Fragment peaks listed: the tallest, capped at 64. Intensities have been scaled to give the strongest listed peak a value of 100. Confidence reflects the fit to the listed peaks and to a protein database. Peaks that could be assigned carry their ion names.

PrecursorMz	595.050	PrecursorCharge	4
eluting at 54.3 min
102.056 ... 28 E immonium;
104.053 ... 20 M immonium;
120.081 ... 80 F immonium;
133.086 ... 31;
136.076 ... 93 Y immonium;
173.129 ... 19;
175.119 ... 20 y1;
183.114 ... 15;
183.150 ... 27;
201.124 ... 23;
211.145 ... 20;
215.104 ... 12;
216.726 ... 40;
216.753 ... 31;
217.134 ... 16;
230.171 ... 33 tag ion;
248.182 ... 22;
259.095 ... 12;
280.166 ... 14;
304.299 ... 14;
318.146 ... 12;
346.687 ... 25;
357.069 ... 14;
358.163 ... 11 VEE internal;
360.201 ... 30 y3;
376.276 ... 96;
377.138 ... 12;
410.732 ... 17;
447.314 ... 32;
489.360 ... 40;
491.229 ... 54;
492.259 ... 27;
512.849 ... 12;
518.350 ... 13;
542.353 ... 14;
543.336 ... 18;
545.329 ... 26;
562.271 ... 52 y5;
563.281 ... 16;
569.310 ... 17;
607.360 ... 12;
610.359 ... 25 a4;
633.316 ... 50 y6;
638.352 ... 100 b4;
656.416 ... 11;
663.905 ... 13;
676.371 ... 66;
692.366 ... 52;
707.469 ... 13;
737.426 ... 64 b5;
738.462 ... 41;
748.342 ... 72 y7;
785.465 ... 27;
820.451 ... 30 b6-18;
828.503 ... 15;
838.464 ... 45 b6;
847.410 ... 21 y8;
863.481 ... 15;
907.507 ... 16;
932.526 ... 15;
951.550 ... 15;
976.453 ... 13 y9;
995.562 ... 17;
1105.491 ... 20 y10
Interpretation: (tmt)-GFGFVTYATVEEVDAAMNAR - 0.99
Mods: a TMT 6/10/11-plex tag on the N-terminus; Formula: C103[13C]4H162N25[15N]O33S; Calculated mass: 2376.1623 Da; Matched intensity: 43%; Protein: Heterogeneous nuclear ribonucleoprotein A1 (Hnrnpa1, P04256); Species: Rattus norvegicus; Observed mass: 2376.171 Da

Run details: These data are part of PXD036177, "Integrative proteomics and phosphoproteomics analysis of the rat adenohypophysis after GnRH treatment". Sample: Rattus norvegicus. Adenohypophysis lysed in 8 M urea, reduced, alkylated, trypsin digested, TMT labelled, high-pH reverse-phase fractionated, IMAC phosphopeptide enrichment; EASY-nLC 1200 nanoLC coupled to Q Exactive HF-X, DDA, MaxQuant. Conditions of this sample: material: adenohypophysis; multiplexed conditions: negative control and GnRH (gonadorelin) treated. The protease used was trypsin. For these spectra the fragmentation method was HCD.